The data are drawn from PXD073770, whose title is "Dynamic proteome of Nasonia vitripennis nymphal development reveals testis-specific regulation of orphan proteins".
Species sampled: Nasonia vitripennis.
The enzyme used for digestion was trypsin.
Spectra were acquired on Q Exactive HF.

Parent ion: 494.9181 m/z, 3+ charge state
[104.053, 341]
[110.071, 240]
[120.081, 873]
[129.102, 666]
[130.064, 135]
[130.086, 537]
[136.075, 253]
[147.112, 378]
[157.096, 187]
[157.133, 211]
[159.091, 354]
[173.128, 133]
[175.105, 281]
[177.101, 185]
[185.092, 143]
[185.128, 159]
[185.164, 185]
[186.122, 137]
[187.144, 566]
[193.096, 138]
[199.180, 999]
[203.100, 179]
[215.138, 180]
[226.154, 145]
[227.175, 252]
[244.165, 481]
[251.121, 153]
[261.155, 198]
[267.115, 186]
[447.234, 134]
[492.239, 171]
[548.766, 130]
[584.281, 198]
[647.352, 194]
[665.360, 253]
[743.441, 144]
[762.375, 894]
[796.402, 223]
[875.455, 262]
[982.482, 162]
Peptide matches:
1. TTLANWMNEFKK [0.99]
Modified residues: none; Precursor error: -0.8 ppm; Protein: Chromatin-remodeling complex ATPase chain Iswi (A0A7M7T655); Position in protein: 205-216; Organism: Nasonia vitripennis; Measured neutral mass: 1481.732 Da; Order not shown by the fragments: N8-K11
Labelled peaks: y1 at 147.11 | y5 at 665.36 | y6 at 796.40 | y7 at 982.48 | y8^2 at 548.77 | y9^2 at 584.28 | b2 at 203.10 | y1-H2O at 129.10 | y1-NH3 at 130.09 | y5-H2O at 647.35 | b2-H2O at 185.09 | a2 at 175.11 | immonium M at 104.05 | immonium F at 120.08 | immonium W at 159.09